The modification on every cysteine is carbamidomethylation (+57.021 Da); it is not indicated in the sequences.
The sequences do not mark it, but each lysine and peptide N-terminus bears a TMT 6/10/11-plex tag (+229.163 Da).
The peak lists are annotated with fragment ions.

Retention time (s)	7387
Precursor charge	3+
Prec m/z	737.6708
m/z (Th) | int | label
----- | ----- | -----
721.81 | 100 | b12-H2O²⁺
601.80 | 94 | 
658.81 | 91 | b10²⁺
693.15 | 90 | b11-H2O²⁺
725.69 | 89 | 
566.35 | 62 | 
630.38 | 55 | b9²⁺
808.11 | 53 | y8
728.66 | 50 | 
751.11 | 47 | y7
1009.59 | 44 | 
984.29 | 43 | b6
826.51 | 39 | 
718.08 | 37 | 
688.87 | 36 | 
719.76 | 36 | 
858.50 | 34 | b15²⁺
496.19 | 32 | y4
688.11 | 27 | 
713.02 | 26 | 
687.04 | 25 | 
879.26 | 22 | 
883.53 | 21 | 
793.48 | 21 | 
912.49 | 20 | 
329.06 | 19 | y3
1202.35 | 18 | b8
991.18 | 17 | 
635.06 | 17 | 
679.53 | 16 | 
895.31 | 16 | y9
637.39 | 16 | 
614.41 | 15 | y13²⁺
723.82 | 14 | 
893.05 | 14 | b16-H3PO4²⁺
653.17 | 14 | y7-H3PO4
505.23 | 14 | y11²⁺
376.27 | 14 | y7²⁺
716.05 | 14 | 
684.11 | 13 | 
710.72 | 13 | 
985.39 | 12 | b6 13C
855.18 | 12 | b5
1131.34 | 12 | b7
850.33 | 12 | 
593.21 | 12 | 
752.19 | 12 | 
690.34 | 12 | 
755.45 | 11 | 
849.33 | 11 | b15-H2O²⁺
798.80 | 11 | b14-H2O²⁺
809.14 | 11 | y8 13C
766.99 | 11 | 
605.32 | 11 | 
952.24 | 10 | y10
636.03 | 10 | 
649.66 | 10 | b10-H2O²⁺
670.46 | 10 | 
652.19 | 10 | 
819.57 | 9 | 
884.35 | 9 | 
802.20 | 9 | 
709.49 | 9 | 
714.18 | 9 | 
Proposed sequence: ISDYFEFAGGSGPGTS[Phospho]PGR
Probability correct: 95%
Also possible: none
Mods: phosphorylation on S16 | Calculated mass: 2209.9884 Da | Precursor mass error: +1.0 ppm | Explained intensity: 45% | Bond coverage: 10 of 18 | Protein: Isoform 2 of Serine/threonine-protein kinase tousled-like 2 (Tlk2, O55047-2) | Position in protein: 84-102 | Protein's organism: Mus musculus | Observed mass: 2209.991 Da

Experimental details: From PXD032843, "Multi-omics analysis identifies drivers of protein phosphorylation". Species sampled: Mus musculus. Urea lysis, reduction/alkylation, Lys-C/trypsin digestion, TMT16plex (heart, kidney) or TMT11plex (liver) labelling with pooled reference channel, Fe-NTA phosphopeptide enrichment; nanoLC on Orbitrap Eclipse/Lumos, SPS-MS3, FAIMS. Sample details: strain: Collaborative Cross strains (mixed in multiplex); material: liver; treatment: fasted 6 hours; extract: Fe-NTA phosphopeptide enrichment; multiplexed samples: male and female mice of 58 Collaborative Cross strains plus pooled reference. The protease here was trypsin. Ions fragmented via CID. The fragment scans are low resolution (about ±0.5 m/z).